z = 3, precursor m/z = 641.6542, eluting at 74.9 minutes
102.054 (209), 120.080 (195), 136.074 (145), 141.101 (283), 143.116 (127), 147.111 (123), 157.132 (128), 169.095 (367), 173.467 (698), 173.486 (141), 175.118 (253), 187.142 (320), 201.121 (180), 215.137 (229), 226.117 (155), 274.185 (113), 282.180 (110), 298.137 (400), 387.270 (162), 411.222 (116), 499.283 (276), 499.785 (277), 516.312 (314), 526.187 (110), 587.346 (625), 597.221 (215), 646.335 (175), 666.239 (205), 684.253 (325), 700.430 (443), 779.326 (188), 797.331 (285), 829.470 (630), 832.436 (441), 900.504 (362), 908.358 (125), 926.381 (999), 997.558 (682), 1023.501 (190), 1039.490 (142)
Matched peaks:
| m/z | ion |
|---|---|
| 175.118 | y1 |
| 274.185 | y2 |
| 387.270 | y3 |
| 516.312 | y4 |
| 587.346 | y5 |
| 700.430 | y6 |
| 829.470 | y7 |
| 900.504 | y8 |
| 997.558 | y9 |
| 499.283 | y9^2 |
| 832.436 | y15^2 |
| 526.187 | b5 |
| 597.221 | b6 |
| 684.253 | b7 |
| 797.331 | b8 |
| 926.381 | b9 |
| 666.239 | b7-H2O |
| 779.326 | b8-H2O |
| 908.358 | b9-H2O |
| 141.101 | internal-PA-CO |
| 169.095 | internal-PA |
| 201.121 | internal-SL |
| 298.137 | internal-EPA |
| 411.222 | internal-LEPA |
| 102.054 | imm E |
| 499.785 | y9^2 iso1 |
Candidate: GSDHEASLEPAELAELVR
Probability correct: 0.99
Elemental formula: C81H131N23O31
Precursor error: +1.4 ppm
Bond coverage: 14 of 17
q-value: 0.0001
Protein match: N-acetylneuraminate-9-phosphate synthase (ROHU_026139, A0A498MGP0)
Precursor neutral mass: 1921.941 Da

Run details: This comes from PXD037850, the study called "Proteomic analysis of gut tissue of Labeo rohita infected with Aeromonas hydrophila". Taxon: Labeo rohita. Conditions of this sample: material: intestine tissue; treatment: vehicle (PBS injection); time: 48 hours post infection. Proteins were proteolysed with trypsin. Fragment spectra were generated by HCD and measured on Orbitrap Fusion.